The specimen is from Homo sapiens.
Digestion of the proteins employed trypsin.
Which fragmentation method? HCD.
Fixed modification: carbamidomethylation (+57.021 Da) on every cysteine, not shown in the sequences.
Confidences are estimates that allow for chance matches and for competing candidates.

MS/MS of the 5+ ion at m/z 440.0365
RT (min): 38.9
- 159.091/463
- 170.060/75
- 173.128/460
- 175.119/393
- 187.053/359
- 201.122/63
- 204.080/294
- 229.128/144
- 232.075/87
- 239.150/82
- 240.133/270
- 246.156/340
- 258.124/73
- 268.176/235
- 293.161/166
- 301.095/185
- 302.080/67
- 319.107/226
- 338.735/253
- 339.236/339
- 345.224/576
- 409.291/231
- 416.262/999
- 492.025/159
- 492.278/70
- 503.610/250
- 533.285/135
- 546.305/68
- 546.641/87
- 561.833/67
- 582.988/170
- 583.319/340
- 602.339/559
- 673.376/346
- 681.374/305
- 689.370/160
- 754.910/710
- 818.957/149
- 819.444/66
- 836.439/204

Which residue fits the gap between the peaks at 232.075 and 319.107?
The gap equals 87.032 and corresponds to serine (S), which has a residue mass of 87.032.

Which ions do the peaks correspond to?
175.12 → y1+
246.16 → y2+
345.22 → y3+
416.26 → y4+
602.34 → y5+
673.38 → y6+
681.37 → y12++
754.91 → y13++
503.61 → y13+++
818.96 → y14++
546.31 → y14+++
232.08 → b2+
319.11 → b3+
229.13 → y2-NH3+
293.16 → y5-NH3++
301.10 → b3-H2O+
204.08 → a2+
173.13 → SL-CO internal
201.12 → SL internal
258.12 → AW internal
533.29 → FKAW internal
159.09 → imm W
546.64 → y14+++ 13C

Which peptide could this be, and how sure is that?
CASLQKFGERAFKAWAVAR (prob. 99%)

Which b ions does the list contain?
b2 and b3.